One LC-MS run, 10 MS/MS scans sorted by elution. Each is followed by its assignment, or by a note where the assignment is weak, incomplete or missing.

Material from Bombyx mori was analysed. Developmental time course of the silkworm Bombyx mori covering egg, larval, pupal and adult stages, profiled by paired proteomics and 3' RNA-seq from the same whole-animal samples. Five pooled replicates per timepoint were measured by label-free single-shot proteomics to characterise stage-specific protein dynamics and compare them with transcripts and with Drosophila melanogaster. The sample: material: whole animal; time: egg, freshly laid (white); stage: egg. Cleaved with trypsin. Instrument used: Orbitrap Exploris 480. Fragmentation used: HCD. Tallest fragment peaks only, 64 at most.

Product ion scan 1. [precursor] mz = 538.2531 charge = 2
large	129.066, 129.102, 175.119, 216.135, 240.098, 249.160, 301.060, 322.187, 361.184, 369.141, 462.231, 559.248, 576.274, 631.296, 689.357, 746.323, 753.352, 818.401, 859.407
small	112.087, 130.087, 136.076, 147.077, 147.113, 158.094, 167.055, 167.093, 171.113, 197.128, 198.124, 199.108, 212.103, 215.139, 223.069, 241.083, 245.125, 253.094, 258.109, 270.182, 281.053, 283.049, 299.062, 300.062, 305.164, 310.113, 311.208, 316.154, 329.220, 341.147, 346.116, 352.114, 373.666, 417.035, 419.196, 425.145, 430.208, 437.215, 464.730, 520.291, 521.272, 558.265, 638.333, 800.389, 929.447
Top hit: EQEINTGER (prob. 99%)
Elemental formula: C42H70N14O19
Matched intensity: 33%
Backbone bonds with an ion: 6 of 8
Order taken from the database: E1-Q2, G7-E8
Peak labels: 175.119 is y1, 361.184 is y3, 462.231 is y4, 576.274 is y5, 689.357 is y6, 818.401 is y7, 258.109 is b2, 158.094 is y1-NH3, 558.265 is y5-H2O, 559.248 is y5-NH3, 800.389 is y7-H2O, 464.730 is y8-H2O 2+, 240.098 is b2-H2O, 241.083 is b2-NH3, 369.141 is b3-H2O, 112.087 is Imm-R-NH3

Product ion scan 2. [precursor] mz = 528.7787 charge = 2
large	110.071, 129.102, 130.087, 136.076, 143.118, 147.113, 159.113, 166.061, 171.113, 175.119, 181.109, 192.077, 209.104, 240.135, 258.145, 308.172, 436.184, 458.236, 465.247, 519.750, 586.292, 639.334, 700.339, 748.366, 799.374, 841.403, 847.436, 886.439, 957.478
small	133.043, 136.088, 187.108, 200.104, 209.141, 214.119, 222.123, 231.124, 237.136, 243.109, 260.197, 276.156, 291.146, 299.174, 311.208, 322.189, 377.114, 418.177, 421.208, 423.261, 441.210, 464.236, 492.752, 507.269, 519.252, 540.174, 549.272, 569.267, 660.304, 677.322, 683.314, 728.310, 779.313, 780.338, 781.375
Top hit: VASVNQPADR (prob. 90%)
Elemental formula: C43H73N15O16
Matched intensity: 28%
Backbone bonds with an ion: 7 of 9
Order taken from the database: P7-D9
Peak labels: 175.119 is y1, 458.236 is y4, 586.292 is y5, 700.339 is y6, 886.439 is y8, 957.478 is y9, 171.113 is b2, 258.145 is b3, 441.210 is y4-NH3, 569.267 is y5-NH3, 683.314 is y6-NH3, 240.135 is b3-H2O, 143.118 is a2
Likely interfering peptide: AHVAQLC[Carbamidomethyl]EK [z=2] - 147.113 is y1, 209.104 is b2, 276.156 is y2, 308.172 is b3, 436.184 is y3, 507.269 is b5, 549.272 is y4, 748.366 is y6, 847.436 is y7

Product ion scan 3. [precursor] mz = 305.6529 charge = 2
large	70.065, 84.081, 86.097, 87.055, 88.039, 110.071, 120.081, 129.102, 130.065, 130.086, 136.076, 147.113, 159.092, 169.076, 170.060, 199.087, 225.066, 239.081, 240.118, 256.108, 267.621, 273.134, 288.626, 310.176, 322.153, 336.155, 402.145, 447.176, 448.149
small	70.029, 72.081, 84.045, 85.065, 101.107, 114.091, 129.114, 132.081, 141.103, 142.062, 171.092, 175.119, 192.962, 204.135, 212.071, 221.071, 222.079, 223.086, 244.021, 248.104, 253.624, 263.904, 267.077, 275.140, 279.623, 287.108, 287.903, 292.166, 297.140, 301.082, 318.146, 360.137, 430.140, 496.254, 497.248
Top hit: no reliable match

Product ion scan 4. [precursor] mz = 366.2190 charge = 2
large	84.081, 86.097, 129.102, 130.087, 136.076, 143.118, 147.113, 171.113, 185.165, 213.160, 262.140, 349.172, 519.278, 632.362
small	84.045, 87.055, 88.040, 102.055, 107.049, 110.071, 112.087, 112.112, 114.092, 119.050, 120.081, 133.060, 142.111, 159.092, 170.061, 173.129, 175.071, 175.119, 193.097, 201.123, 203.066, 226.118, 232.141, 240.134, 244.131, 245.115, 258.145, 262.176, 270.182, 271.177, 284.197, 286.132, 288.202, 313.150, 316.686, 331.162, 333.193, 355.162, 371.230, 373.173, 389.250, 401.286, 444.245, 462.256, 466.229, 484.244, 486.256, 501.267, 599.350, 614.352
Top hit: VLGLSDK (prob. 95%)
Elemental formula: C32H58N8O11
Matched intensity: 87%
Backbone bonds with an ion: 6 of 6
Protein: Transferrin (692564, O97158)
Order taken from the database: none
Peak labels: 147.113 is y1, 262.140 is y2, 349.172 is y3, 462.256 is y4, 519.278 is y5, 632.362 is y6, 316.686 is y6 2+, 213.160 is b2, 270.182 is b3, 129.102 is y1-H2O, 130.087 is y1-NH3, 244.131 is y2-H2O, 245.115 is y2-NH3, 331.162 is y3-H2O, 444.245 is y4-H2O, 501.267 is y5-H2O, 614.352 is y6-H2O, 185.165 is a2, 143.118 is int LG-CO, 171.113 is int LG, 173.129 is int LS-CO, 175.071 is int SD-CO, 201.123 is int LS, 203.066 is int SD, 240.134 is int GLS-H2O, 258.145 is int GLS, 284.197 is int LGL, 371.230 is int LGLS, 373.173 is int GLSD, 84.081 is Imm-K-NH3, 86.097 is Imm-L/I, 88.040 is Imm-D

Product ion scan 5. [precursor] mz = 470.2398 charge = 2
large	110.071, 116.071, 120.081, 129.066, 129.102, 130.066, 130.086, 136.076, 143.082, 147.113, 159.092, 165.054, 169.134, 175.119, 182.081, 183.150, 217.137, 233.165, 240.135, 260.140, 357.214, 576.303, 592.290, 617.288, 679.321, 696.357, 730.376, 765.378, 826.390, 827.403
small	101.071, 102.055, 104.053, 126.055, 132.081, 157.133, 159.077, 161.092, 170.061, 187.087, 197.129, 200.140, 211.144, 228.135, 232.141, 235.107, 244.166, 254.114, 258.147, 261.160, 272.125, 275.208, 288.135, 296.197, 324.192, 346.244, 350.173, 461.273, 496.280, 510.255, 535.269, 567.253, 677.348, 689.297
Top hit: LFSGGMATR (prob. 85%)
Elemental formula: C40H66N12O12S
Matched intensity: 28%
Backbone bonds with an ion: 5 of 8
Order taken from the database: G5-T8
Peak labels: 175.119 is y1, 535.269 is y5, 592.290 is y6, 679.321 is y7, 826.390 is y8, 261.160 is b2, 288.135 is y6-NH3 2+, 233.165 is a2, 104.053 is Imm-M, 120.081 is Imm-F

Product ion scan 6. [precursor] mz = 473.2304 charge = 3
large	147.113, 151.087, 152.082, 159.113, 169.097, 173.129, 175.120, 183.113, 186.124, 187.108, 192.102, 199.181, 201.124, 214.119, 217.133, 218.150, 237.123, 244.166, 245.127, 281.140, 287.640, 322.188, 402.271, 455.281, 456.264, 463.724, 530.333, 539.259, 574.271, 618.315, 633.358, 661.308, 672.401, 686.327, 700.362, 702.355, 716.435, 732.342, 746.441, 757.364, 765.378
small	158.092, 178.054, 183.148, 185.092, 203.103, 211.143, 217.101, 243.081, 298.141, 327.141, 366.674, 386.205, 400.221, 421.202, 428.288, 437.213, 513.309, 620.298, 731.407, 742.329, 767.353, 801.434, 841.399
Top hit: no peptide assigned

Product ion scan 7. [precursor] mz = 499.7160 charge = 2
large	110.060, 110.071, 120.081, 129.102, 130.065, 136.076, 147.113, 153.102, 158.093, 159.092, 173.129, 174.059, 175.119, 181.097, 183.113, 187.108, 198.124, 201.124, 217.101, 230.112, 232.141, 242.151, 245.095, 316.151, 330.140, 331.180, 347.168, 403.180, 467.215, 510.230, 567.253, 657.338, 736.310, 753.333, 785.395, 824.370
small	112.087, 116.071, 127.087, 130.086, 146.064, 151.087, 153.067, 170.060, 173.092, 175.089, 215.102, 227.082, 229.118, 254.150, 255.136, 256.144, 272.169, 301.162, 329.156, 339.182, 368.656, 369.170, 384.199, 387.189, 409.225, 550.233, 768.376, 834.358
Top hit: no confident match

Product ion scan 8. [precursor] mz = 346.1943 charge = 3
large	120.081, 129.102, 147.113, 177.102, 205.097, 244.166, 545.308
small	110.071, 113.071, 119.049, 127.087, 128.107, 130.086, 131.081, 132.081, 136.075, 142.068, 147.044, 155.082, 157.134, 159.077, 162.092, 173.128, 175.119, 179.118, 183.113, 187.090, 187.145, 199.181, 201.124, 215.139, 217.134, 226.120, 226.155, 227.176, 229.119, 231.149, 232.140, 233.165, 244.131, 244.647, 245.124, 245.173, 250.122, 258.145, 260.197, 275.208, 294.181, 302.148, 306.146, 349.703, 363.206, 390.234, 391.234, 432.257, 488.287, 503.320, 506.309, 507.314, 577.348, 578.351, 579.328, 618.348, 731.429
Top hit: TGFLDLDKK (prob. 98%)
Elemental formula: C47H77N11O15
Matched intensity: 56%
Backbone bonds with an ion: 7 of 8
Protein: PPM-type phosphatase domain-containing protein (A0A8R2AJI2)
Order taken from the database: T1-G2
Peak labels: 147.113 is y1, 275.208 is y2, 390.234 is y3, 503.320 is y4, 618.348 is y5, 731.429 is y6, 159.077 is b2, 306.146 is b3, 129.102 is y1-H2O, 130.086 is y1-NH3, 131.081 is a2, 177.102 is int GF-CO, 201.124 is int LD-CO, 205.097 is int GF, 229.119 is int LD, 244.131 is int DK, 120.081 is Imm-F

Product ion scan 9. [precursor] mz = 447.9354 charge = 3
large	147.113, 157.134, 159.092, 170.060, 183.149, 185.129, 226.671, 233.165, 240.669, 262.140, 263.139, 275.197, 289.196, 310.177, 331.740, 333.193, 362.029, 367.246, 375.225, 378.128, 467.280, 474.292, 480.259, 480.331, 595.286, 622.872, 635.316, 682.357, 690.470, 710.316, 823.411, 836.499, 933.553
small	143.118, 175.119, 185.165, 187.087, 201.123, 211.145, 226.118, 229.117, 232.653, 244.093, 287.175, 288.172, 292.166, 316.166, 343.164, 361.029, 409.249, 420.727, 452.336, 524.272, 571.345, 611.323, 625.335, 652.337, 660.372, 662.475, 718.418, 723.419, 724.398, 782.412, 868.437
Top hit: none found

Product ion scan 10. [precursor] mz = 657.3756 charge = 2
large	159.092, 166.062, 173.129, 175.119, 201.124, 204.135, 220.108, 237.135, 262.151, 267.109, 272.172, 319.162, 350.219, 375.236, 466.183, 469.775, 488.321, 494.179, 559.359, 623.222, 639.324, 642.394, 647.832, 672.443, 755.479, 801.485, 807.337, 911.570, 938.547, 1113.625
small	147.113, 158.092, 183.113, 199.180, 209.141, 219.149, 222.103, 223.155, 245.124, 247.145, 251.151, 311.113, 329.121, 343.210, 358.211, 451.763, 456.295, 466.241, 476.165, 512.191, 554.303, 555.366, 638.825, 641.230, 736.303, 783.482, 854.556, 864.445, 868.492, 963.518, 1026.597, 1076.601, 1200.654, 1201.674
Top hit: LSSDGVLSVIAPR (prob. 99%)
Elemental formula: C57H100N16O19
Matched intensity: 22%
Backbone bonds with an ion: 12 of 12
Protein: Heat shock protein hsp 19.9 (Hsp19.9, Q5R1P7)
Order taken from the database: none
Peak labels: 175.119 is y1, 272.172 is y2, 343.210 is y3, 456.295 is y4, 555.366 is y5, 642.394 is y6, 755.479 is y7, 854.556 is y8, 911.570 is y9, 1026.597 is y10, 1113.625 is y11, 1200.654 is y12, 201.124 is b2, 158.092 is y1-NH3, 183.113 is b2-H2O, 173.129 is a2